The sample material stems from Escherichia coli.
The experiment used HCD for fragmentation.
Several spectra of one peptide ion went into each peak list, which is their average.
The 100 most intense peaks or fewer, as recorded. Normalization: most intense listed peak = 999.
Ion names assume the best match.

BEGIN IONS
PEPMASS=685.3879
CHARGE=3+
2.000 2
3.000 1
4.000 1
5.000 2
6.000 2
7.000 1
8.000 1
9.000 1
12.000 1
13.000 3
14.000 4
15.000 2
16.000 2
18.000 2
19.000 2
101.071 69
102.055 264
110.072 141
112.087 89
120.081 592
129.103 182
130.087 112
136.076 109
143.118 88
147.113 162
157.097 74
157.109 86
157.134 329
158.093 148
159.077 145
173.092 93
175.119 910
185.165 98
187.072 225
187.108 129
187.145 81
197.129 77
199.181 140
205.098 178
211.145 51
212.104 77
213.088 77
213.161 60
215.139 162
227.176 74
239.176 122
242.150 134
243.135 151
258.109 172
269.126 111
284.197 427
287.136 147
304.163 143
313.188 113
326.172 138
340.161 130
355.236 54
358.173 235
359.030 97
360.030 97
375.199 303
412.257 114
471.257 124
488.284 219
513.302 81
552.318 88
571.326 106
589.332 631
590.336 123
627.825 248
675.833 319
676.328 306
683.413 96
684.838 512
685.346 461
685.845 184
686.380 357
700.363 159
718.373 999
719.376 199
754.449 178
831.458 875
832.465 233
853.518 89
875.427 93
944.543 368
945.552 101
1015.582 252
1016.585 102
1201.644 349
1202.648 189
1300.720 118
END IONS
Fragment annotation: 102.055 (immonium E), 112.087 (immonium R-NH3), 129.103 (internal-VG-CO), 157.097 (internal-VG), 157.109 (y1-H2O), 157.134 (a2), 158.093 (y1-NH3), 159.077 (internal-TG), 173.092 (internal-AT), 175.119 (y1), 185.165 (internal-VL-CO), 187.072 (internal-GE), 187.145 (internal-TL-CO), 197.129 (internal-TL-H2O), 199.181 (internal-LL-CO), 213.161 (internal-VL), 215.139 (internal-TL), 227.176 (internal-LL), 242.150 (internal-LGA), 243.135 (internal-LE), 258.109 (internal-GEA), 284.197 (b3), 287.136 (y2-NH3), 304.163 (y2), 358.173 (y3-NH3), 375.199 (y3), 471.257 (y4-NH3), 488.284 (y4), 571.326 (y5-H2O), 589.332 (y5), 590.336 (y5 M+1), 683.413 (b8), 700.363 (y6-H2O), 718.373 (y6), 719.376 (y6 M+1), 754.449 (b9), 831.458 (y7), 832.465 (y7 M+1), 853.518 (b10), 944.543 (y8), 945.552 (y8 M+1), 1015.582 (y9), 1016.585 (y9 M+1), 1201.644 (y11), 1202.648 (y11 M+1), 1300.720 (y12)
Peptide: IAVLGATGAVGEALLETLAER
Probability: 99%
Formula: C90H156N24O30
Calculated mass: 2053.1419 Da
Backbone bonds with an ion: 13 of 20
Order not shown by the fragments: I1-V3, L4-G8, G11-E12